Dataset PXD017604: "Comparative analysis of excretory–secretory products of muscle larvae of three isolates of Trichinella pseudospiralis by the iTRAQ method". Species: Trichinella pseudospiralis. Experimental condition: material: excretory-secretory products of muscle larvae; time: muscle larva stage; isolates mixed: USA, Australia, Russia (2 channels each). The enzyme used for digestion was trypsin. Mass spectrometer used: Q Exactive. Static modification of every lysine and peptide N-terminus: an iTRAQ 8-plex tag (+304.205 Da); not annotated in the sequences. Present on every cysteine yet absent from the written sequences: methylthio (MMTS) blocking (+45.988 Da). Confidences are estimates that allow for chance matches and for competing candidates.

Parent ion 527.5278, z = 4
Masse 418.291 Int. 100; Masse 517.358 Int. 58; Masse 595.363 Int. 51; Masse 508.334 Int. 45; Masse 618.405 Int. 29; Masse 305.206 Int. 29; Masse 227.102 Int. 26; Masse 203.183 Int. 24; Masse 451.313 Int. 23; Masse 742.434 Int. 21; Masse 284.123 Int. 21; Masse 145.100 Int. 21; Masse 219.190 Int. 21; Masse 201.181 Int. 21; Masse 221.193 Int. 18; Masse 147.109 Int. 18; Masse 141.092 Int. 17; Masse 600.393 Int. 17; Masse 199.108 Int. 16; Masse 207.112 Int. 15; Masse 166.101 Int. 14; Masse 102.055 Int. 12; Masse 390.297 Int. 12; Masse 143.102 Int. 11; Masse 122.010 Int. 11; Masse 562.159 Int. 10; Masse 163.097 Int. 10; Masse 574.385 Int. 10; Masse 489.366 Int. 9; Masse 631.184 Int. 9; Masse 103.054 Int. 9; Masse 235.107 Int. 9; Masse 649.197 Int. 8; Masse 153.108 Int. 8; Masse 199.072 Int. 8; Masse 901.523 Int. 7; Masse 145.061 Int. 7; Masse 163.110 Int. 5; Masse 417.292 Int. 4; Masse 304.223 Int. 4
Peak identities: y1 +K at 451.313 | y2 +G at 508.334 | y3 +S at 595.363 | y4 +F at 742.434 | b1 +I at 418.291 | b2 +V at 517.358 | b3 +T at 618.405 | b6 +PEG at 901.523 | b3-18 at 600.393 | a1 at 390.297 | a2 at 489.366 | int. PE at 227.102 | int. PEGCE at 562.159 | imm. E at 102.055
Best hit: IVTPEGCESVFSGK (prob. 99%)
Modified residues: only the fixed ones | Chemical formula: C78[13C]14H151N21[15N]2O28S2 | Theoretical neutral mass: 2106.0951 Da | Precursor error: -6.2 ppm | Share of listed intensity explained: 55% | Bonds covered: 8 of 13 | Observed mass: 2106.082 Da